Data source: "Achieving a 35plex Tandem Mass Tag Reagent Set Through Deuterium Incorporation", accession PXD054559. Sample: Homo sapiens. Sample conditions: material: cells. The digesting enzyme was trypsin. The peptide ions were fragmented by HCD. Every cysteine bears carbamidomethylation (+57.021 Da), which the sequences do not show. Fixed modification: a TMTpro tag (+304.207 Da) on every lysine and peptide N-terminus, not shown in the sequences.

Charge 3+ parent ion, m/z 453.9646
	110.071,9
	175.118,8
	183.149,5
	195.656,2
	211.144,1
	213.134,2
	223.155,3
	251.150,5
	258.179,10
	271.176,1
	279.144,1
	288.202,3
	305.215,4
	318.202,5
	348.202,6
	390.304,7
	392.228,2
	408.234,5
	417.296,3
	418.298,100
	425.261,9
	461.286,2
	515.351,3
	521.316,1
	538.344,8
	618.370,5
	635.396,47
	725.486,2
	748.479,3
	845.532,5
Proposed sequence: LPPLPLHIR
Estimated confidence: firm
Calculated monoisotopic mass: 1358.8723 Da
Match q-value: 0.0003
Protein: Phosphatase and actin regulator 4 (PHACTR4, Q8IZ21)
Position in protein: 412-420
Organism: Homo sapiens
Precursor neutral mass: 1358.872 Da
Stretches of unproven order: none
Fragment annotation: {"175.118": "y1+ +R", "288.202": "y2+ +I", "425.261": "y3+ +H", "213.134": "y3++", "538.344": "y4+ +L", "635.396": "y5+ +P", "318.202": "y5++", "748.479": "y6+ +L", "845.532": "y7+ +P", "418.298": "b1+ +L", "515.351": "b2+ +P", "725.486": "b4+ +PL", "271.176": "y2-NH3+", "408.234": "y3-NH3+", "521.316": "y4-NH3+", "618.370": "y5-NH3+", "390.304": "a1+", "183.149": "int(PL-CO)", "211.144": "int(PL)", "223.155": "int(LH-CO)", "251.150": "int(LH)", "348.202": "int(PLH)", "461.286": "int(LPLH)", "110.071": "imm H", "305.215": "tag ion"}